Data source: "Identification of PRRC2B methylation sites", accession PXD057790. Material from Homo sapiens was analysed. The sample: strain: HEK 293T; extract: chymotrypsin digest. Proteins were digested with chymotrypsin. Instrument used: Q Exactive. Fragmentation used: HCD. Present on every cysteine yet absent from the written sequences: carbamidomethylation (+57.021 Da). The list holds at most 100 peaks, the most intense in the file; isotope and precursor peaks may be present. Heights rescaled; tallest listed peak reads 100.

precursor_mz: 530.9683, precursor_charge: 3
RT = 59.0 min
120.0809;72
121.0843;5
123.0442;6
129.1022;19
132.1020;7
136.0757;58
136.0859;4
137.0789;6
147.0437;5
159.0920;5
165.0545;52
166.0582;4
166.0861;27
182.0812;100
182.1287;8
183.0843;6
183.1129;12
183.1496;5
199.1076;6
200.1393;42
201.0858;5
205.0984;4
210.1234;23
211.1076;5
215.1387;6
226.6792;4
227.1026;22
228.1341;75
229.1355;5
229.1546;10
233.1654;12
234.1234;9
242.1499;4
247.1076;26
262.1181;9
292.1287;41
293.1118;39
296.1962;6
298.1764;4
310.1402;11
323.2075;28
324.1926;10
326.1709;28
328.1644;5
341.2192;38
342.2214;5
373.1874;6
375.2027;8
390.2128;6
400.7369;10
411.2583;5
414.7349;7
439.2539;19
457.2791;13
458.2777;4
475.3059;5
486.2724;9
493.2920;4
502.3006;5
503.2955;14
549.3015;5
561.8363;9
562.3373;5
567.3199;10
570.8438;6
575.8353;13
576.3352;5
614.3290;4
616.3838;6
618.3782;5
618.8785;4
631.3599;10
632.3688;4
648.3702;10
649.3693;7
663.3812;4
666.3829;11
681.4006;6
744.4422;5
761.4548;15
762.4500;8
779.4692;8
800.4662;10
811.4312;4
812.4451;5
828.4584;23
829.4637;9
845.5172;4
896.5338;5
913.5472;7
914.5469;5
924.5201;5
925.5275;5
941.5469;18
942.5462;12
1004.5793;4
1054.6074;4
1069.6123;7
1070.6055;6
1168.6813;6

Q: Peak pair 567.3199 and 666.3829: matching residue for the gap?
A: The difference is 99.0630, which corresponds to valine (V), residue mass 99.0684.

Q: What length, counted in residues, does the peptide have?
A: A total of 13 residues.

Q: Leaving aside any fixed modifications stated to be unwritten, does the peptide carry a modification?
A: No, nothing to report.

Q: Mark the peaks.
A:
ion	m/z
y1	182.08
y2	310.14
y6	812.45
b2	228.13
b3	341.22
b5	567.32
b6	666.38
b7	779.47
b10	1168.68
y2-H2O	292.13
y2-NH3	293.11
b2-H2O	210.12
b2-NH3	211.11
b3-H2O	323.21
b3-NH3	324.19
b5-H2O	549.30
b6-H2O	648.37
b7-H2O	761.45
b9-NH3	1004.58
b9-H2O++	502.30
b10-H2O++	575.84
a2	200.14
int PE-CO	199.11
int PE	227.10
int NF-CO	234.12
int IQ	242.15
int NF	262.12
int PEV	326.17
int NFI	375.20
int KNF	390.21
int VIPE	439.25
int IKNF	503.30
immonium F	120.08
immonium Y	136.08
immonium F M+1	121.08
immonium Y M+1	137.08
y1 M+1	183.08
b2 M+1	229.14
b3 M+1	342.22
b10-H2O++ M+1	576.34
b6-H2O M+1	649.37

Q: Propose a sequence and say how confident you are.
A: QVIPEVIKNFIQY, near certain, 99%

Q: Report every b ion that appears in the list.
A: b2, b3, b5, b6, b7 and b10.

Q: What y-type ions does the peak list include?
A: y1, y2 and y6.